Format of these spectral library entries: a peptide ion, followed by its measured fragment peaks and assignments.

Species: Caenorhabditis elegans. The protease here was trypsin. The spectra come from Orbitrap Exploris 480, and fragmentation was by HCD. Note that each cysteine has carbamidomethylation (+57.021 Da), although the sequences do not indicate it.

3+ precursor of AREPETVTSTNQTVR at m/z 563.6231
  161.0912;105 (int. TS-CO)
  171.0748;71 (int. TS-H2O)
  173.1280;131 (int. TV-CO)
  175.1179;284 (y(1))
  189.0851;115 (int. TS)
  201.1222;107 (int. TV)
  274.1869;97 (y(2))
  333.6598;247 (b(6)-H2O++)
  342.6652;243 (b(6)++)
  357.1867;136 (b(3))
  369.1977;88
  375.2336;203 (y(3))
  378.2029;89
  383.1946;124 (b(7)-H2O++)
  385.1995;89
  392.2021;84 (b(7)++)
  435.7245;87
  442.7247;229 (b(8)++)
  454.2360;100 (b(4))
  503.2863;235 (y(4))
  555.2904;73
  583.2773;420 (b(5))
  617.3301;471 (y(5))
  640.3150;79
  656.3304;171 (a(6))
  666.3134;622 (b(6)-H2O)
  684.3268;983 (b(6))
  718.3796;456 (y(6))
  739.3686;115
  755.3926;226
  756.4094;95
  769.3940;230
  783.3919;599 (b(7))
  788.3883;81 (y(7)-NH3)
  805.4087;728 (y(7))
  866.4407;78 (b(8)-H2O)
  870.4299;262
  884.4452;162 (b(8))
  906.4564;1000 (y(8))
  953.4631;83 (b(9)-H2O)
Estimated probability: 99%

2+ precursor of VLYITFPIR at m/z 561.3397
  120.0806;121 (immonium F)
  129.1014;60
  136.0750;517 (immonium Y)
  158.0638;35
  175.1185;111 (y(1))
  185.1639;826 (a(2))
  204.1336;37
  211.1427;39 (int. PI)
  213.1591;563 (b(2))
  249.1584;366 (int. LY-CO)
  277.1526;106 (int. LY)
  297.3069;35
  331.2011;55
  351.2220;35
  360.1898;40
  368.2292;129 (y(3)-NH3)
  369.0057;33
  376.2233;172 (b(3))
  385.2541;148 (y(3))
  395.2625;55
  426.6839;33
  431.3194;35
  532.3254;238 (y(4))
  633.3682;905 (y(5))
  699.4691;65
  746.4517;642 (y(6))
  909.5139;1000 (y(7))
  960.0443;42
  1022.6038;80 (y(8))
Estimated probability: 99%

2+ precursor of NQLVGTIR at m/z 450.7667
  120.0805;87
  127.0493;45
  129.1017;118
  132.0760;458
  136.0749;44
  147.1123;52
  171.1485;85
  175.1175;148 (y(1))
  184.0707;44
  198.0864;70
  199.1432;59
  209.0550;91
  223.1053;103
  226.0813;296 (b(2)-NH3)
  226.1170;60
  243.1077;627 (b(2))
  244.1275;79
  262.1383;80
  272.1224;127
  280.1276;81
  293.1580;63
  294.1438;45
  322.1397;87
  333.1758;153
  339.1651;73 (b(3)-NH3)
  356.1906;184 (b(3))
  384.7354;101 (y(7)-H2O++)
  389.2483;49 (y(3))
  425.2258;69
  432.2452;172
  433.7404;113
  446.2696;662 (y(4))
  531.3098;242
  545.3378;924 (y(5))
  630.3779;281
  651.3406;68
  658.4207;1000 (y(6))
  769.4539;56 (y(7)-NH3)
  786.4732;59 (y(7))
  796.4628;130
Estimated probability: 99%

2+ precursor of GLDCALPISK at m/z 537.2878
  120.0800;211
  129.1006;95 (y(1)-H2O)
  133.0425;75 (immonium C(cam))
  133.0600;150
  136.0753;63
  143.1170;1000 (a(2))
  147.1122;76 (y(1))
  171.1117;448 (b(2))
  171.1484;69
  175.1186;60
  183.1482;58 (int. LP-CO)
  185.1645;61
  199.1428;48
  211.1434;43 (int. LP)
  216.1339;54 (y(2)-H2O)
  229.1175;47 (int. LD)
  232.0738;44 (int. CA)
  233.1628;219
  234.1429;283 (y(2))
  248.0685;45 (int. DC-CO)
  256.0909;119
  261.1589;94
  270.1799;68 (y(5)-H2O++)
  272.1700;515
  276.0626;92 (int. DC)
  286.1376;116 (b(3))
  298.1757;72 (int. PIS)
  347.1004;174 (int. DCA)
  426.2686;44 (y(4)-H2O)
  444.2786;764 (y(4))
  557.3613;194 (y(5))
  628.3981;283 (y(6))
  693.3555;154
  743.3629;56
  788.4294;176 (y(7))
  806.4441;106
  814.4028;130
  876.4735;82
  903.4561;322 (y(8))
  905.4840;72
Estimated probability: 99%